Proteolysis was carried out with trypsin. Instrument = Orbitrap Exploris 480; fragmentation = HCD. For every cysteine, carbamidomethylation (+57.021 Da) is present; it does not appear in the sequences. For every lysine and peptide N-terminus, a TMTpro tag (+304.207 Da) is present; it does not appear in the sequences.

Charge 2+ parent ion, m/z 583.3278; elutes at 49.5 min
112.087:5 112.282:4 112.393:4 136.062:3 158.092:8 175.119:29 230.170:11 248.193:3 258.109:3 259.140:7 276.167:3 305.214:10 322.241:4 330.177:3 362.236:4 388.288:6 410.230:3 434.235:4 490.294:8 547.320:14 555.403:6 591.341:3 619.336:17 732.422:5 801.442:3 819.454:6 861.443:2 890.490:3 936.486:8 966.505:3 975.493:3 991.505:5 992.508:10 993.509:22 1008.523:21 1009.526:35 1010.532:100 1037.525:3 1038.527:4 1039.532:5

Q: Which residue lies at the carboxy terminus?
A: The residue is arginine (R).

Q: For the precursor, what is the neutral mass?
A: 1164.641 Da, calculated as (m/z − 1.00728) × 2.

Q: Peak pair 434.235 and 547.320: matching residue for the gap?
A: The spacing comes out at 113.085. That corresponds to leucine or isoleucine (L/I), residue mass 113.084.

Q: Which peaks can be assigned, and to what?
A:
m/z 175.119: y1 +R
m/z 276.167: y2 +T
m/z 434.235: y4 +SA
m/z 547.320: y5 +L
m/z 362.236: b1 +G
m/z 490.294: b2 +Q
m/z 619.336: b3 +E
m/z 732.422: b4 +L
m/z 819.454: b5 +S
m/z 890.490: b6 +A
m/z 158.092: y1-NH3
m/z 259.140: y2-NH3
m/z 330.177: y3-NH3
m/z 801.442: b5-H2O
m/z 591.341: a3
m/z 112.087: imm. R-NH3
m/z 305.214: whole tag

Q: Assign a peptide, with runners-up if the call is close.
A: {"GQELSATR": "very strong, 99%"}

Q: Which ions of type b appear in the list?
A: b1, b2, b3, b4, b5 and b6.

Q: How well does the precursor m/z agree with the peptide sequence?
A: m/z calculated: 583.3284. Resulting error: -1.1 ppm.

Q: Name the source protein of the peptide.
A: Supervillin (SVIL, O95425), residues 208 to 215.

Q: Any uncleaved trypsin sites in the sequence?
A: Missed sites: 0.